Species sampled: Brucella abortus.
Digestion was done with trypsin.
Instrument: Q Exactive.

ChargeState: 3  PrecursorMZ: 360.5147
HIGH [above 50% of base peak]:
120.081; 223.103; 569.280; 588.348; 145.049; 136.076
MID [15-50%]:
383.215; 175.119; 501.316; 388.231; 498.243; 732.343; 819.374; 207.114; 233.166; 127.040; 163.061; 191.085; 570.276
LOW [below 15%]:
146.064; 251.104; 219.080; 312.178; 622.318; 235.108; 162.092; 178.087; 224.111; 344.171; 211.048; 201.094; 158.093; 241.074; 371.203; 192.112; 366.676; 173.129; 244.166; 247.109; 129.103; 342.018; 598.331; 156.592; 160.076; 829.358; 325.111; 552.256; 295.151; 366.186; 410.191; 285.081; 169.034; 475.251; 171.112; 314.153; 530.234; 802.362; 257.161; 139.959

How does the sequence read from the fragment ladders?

The precursor sits at m/z 360.5147 with charge 3+, so the neutral mass is 1078.522 Da.

Stepping through the y ions from the C-terminus, beginning from water plus a proton (19.018):
y1 175.119: +156.101 = R
y2 312.178: +137.059 = H
y3 383.215: +71.037 = A
y4 498.243: +115.028 = D
y5 569.280: +71.037 = A
y6 732.343: +163.063 = Y
y7 819.374: +87.031 = S
The gap from the last y ion to the whole peptide (MH+) is 260.16, which corresponds to a gap that could be F + L/I

From these steps alone: {260.16}SYADAHR.

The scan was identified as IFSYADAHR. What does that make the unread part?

The gap of 260.16 is IF, calculated 260.152.
Whole peptide: calculated 1078.520 Da, measured 1078.522.

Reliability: 99%
Ion assignments: 120.081 (F immonium), 136.076 (Y immonium), 156.592 (y2++), 158.093 (y1-NH3), 175.119 (y1), 192.112 (y3++), 207.114 (int FS-CO), 233.166 (a2), 235.108 (int FS), 251.104 (int SY), 295.151 (y2-NH3), 312.178 (y2), 366.186 (y3-NH3), 366.676 (y6++), 383.215 (y3), 410.191 (y7++), 498.243 (y4), 552.256 (y5-NH3), 569.280 (y5), 732.343 (y6), 819.374 (y7)